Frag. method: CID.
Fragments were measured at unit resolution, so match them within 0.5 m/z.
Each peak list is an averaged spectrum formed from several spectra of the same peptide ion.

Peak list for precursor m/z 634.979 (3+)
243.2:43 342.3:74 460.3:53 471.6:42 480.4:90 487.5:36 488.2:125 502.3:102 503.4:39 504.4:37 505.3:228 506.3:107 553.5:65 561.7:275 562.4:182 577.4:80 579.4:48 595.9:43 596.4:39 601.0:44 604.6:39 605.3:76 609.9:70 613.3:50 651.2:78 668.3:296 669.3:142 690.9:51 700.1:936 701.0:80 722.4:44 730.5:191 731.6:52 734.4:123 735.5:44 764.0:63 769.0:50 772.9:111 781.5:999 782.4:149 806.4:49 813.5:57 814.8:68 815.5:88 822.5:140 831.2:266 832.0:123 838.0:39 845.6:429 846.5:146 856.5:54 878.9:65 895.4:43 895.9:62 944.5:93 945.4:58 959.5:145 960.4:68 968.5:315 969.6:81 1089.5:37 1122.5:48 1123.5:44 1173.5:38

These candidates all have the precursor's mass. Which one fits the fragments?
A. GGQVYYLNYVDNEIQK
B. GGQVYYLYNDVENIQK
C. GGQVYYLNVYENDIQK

B fits best.

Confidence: 99%
Fragment assignments:
b(3): 243.2
b(4): 342.3
y(8)^2+: 480.4
b(5)-17: 488.2
y(4): 502.3
y(4) isotope: 503.4
b(5): 505.3
y(9)^2+: 561.7
y(5)-18: 613.3
b(6): 668.3
b(6) isotope: 669.3
y(11)-18^2+: 690.9
y(11)^2+: 700.1
y(6): 730.5
y(6) isotope: 731.6
y(12)^2+ or b(7): 781.5
y(13)^2+: 831.2
y(7): 845.6
y(7) isotope: 846.5
b(8): 944.5
b(8) isotope: 945.4
y(8): 959.5
y(8) isotope: 960.4
y(9): 1122.5
b(10): 1173.5